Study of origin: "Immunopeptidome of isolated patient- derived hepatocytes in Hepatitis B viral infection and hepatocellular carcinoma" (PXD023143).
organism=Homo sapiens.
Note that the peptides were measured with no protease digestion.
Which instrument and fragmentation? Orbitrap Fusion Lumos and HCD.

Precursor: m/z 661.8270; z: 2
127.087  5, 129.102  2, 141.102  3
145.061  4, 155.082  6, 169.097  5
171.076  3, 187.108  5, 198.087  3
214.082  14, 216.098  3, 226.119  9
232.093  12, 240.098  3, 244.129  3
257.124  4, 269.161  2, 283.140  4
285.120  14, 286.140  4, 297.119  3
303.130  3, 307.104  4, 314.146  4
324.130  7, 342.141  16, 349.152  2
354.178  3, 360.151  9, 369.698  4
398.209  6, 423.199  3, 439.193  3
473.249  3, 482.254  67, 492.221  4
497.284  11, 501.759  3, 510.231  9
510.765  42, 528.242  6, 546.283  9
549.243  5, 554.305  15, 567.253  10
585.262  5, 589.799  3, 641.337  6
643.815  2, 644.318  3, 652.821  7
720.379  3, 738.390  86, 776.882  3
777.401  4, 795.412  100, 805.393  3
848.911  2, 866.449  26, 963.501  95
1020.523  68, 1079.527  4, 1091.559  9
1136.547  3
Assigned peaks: 641.337: y7, 738.390: y8, 369.698: y8^2+, 795.412: y9, 398.209: y9^2+, 866.449: y10, 963.501: y11, 482.254: y11^2+, 1020.523: y12, 510.765: y12^2+, 589.799: y14^2+, 145.061: b2, 216.098: b3, 303.130: b4, 360.151: b5, 528.242: b7, 585.262: b8, 720.379: y8-18, 777.401: y9-18, 473.249: y11-18^2+, 501.759: y12-18^2+, 198.087: b3-18, 285.120: b4-18, 342.141: b5-18, 439.193: b6-18, 510.231: b7-18, 567.253: b8-18, 652.821: p-18^2+, 127.087: int(GP-28), 141.102: int(PA-28), 155.082: int(GP), 169.097: int(PA), 226.119: int(GPA), 283.140: int(GPAG)
Best candidate: SGASGPAGPRGPPGSA (prob. 98%)
Elemental formula: C54H87N19O20
Explained intensity: 81%
Backbone bonds with an ion: 8 of 15
From protein: Collagen alpha-1(I) chain (COL1A1, P02452)
Location: 1132-1147
Taxon: Homo sapiens
Measured neutral mass: 1321.639 Da
Residues the ladder does not order: S1-G2, R10-A16